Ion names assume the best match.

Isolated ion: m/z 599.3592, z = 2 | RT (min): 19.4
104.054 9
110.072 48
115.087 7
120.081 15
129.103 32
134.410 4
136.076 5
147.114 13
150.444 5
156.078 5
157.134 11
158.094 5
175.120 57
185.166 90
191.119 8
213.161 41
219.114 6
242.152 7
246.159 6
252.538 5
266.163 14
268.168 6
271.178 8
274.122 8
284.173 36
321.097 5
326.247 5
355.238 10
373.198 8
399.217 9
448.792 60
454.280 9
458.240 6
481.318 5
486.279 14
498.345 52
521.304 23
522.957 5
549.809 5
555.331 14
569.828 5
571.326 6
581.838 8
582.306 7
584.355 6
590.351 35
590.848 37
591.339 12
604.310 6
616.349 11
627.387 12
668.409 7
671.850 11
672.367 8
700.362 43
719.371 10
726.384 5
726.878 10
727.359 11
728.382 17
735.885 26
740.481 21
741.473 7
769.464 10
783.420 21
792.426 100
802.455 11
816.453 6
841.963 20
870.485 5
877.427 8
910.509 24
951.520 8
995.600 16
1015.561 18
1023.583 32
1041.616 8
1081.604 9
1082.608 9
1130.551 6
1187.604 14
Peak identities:
175.120,y1 +R
498.345,y4 +PLL
627.387,y5 +E
740.481,y6 +L
448.792,y7++ +R
458.240,b4
571.326,b5 +L
700.362,b6 +E
399.217,b7++ +P
910.509,b8 +L
1023.583,b9 +L
158.094,y1-NH3
271.178,y2-NH3
481.318,y4-NH3
1081.604,y9-NH3
995.600,a9
590.351,prec-H2O++
590.848,prec-NH3++
1082.608,y9-NH3 isotope
Candidate sequences: {"VSDRLEPLLR": "90%"}
Chemical formula: C52H92N16O16; Calculated mass: 1196.6877 Da; Precursor mass error: +13.5 ppm; Backbone bonds with an ion: 7 of 9; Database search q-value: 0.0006; Observed mass: 1196.704 Da
Further peaks fit a co-eluting peptide: LVLQDRGNMTLTGIHK/3 at m/z 599.33, with y1 147.114, b2 213.161, y2 284.173, b3 326.247, y4 454.280, y5 555.331, y7 769.464

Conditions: The sample analysed here came from Acididesulfobacillus acetoxydans. Sample details: strain: DSM 29876; material: cells; medium: anoxic basal medium with glycerol and yeast extract; time: mid-exponential phase; treatment: sulfate as electron acceptor (20 mM sulfate). Cleaved with trypsin. For these measurements the instrument was Orbitrap Exploris 480 and fragmentation was done by HCD.